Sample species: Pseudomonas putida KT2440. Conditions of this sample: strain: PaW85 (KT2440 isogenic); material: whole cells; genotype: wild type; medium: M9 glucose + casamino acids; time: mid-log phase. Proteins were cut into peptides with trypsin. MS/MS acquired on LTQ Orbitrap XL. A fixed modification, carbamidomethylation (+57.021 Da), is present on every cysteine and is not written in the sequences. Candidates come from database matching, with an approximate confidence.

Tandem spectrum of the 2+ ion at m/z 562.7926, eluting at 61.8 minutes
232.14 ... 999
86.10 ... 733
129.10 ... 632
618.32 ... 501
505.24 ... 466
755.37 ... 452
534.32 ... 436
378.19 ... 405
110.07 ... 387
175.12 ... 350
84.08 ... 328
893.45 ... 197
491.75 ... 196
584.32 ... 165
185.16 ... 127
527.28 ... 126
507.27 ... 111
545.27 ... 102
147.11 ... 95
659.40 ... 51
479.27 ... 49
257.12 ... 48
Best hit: AAGGLHLSADGR (prob. 0.99)
Mods: none
Calculated mass: 1123.5734 Da
Error: -2.5 ppm
Matched intensity: 72%
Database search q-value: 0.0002
Protein: L-alpha-hydroxyglutaric acid gamma-lactonase (ppgL, Q88LB4)
Residues the ladder does not order: S8-D10
Labelled peaks:
232.14 ... 999 <y2>
86.10 ... 733 <immonium L/I>
129.10 ... 632 <none>
618.32 ... 501 <y6>
505.24 ... 466 <y5>
755.37 ... 452 <y7>
534.32 ... 436 <none>
378.19 ... 405 <y7(2+)>
110.07 ... 387 <immonium H>
175.12 ... 350 <y1>
84.08 ... 328 <none>
893.45 ... 197 <b10>
491.75 ... 196 <y10(2+)>
584.32 ... 165 <none>
185.16 ... 127 <none>
527.28 ... 126 <y11(2+)>
507.27 ... 111 <b6>
545.27 ... 102 <none>
147.11 ... 95 <none>
659.40 ... 51 <none>
479.27 ... 49 <a6>
257.12 ... 48 <b4>